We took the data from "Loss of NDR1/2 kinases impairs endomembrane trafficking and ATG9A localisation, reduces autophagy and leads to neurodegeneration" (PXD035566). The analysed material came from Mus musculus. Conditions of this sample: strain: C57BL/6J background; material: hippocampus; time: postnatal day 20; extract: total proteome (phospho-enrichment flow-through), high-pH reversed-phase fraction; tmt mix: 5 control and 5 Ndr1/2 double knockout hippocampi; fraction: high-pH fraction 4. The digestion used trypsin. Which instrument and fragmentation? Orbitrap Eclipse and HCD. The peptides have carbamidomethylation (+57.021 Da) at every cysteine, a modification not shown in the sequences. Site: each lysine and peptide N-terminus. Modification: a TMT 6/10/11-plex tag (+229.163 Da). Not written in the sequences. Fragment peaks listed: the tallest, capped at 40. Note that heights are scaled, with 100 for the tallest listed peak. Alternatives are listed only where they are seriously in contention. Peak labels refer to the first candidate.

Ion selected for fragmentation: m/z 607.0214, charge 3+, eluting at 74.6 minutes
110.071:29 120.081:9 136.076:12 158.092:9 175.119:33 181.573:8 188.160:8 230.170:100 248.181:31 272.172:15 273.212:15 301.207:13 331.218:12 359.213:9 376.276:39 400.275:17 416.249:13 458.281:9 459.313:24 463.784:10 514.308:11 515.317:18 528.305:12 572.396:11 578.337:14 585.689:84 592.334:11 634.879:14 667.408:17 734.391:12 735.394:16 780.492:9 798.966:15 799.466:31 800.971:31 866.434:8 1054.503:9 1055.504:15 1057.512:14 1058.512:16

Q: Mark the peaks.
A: 230.17 cleaved tag; 273.21 a1; 301.21 b1; 376.28 y1; 400.28 b2; 459.31 y2-CH4SO; 463.78 b6(2+); 528.31 b7(2+); 572.40 y3-CH4SO; 585.69 precursor-CH4SO(3+); 592.33 b8(2+); 667.41 b4-NH3; 780.49 b5-NH3

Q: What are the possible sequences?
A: {"AVQRLEEQLM[Oxidation]K": 0.99}

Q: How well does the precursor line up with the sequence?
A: Referenced to the computed m/z of 607.0219, the error is -0.8 ppm.

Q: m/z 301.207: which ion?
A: You are looking at b1 at m/z 301.207, which corresponds to the first residue (A), charge 1+.